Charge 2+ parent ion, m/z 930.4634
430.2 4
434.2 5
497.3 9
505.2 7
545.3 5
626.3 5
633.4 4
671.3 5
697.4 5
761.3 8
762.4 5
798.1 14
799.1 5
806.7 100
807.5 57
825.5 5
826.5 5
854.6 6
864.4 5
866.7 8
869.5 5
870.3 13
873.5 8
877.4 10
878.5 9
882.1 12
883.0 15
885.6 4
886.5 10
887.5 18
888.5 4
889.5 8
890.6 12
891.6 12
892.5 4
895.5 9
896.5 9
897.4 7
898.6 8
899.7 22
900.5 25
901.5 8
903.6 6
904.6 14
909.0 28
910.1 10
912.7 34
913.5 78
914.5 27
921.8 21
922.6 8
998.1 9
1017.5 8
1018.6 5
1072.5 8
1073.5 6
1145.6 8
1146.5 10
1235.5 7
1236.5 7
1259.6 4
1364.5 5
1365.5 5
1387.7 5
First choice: FTPQQLQQQQQAGAMR (prob. 99%)
Mods: none
Molecular formula: C78H126N26O25S
Precursor mass error: +0.8 ppm
Matched intensity: 23%
Cleavages seen: 8 of 15
Source protein: BTB domain-containing protein (CHLRE_01g012200v5, A0A2K3E5K7)
Position in protein: 1144-1159
Neutral mass: 1858.912 Da
Assigned peaks: 806.7 (y14^2) | 921.8 (p-18^2) | 761.3 (y7) | 889.5 (y8) | 1017.5 (y9) | 1145.6 (y10) | 505.2 (y5) | 1018.6 (y9 13C) | 825.5 (b7-18) | 697.4 (b6-18) | 762.4 (y7 13C) | 434.2 (y4) | 633.4 (y6)

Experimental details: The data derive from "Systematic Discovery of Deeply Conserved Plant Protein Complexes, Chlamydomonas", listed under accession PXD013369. The sample comes from Chlamydomonas reinhardtii. Conditions of this sample: run type: fraction series; material: whole cells; fraction: 50. The protease used was trypsin. MS2 fragmentation method: CID. MS2 resolution: low (0.5 m/z tolerance).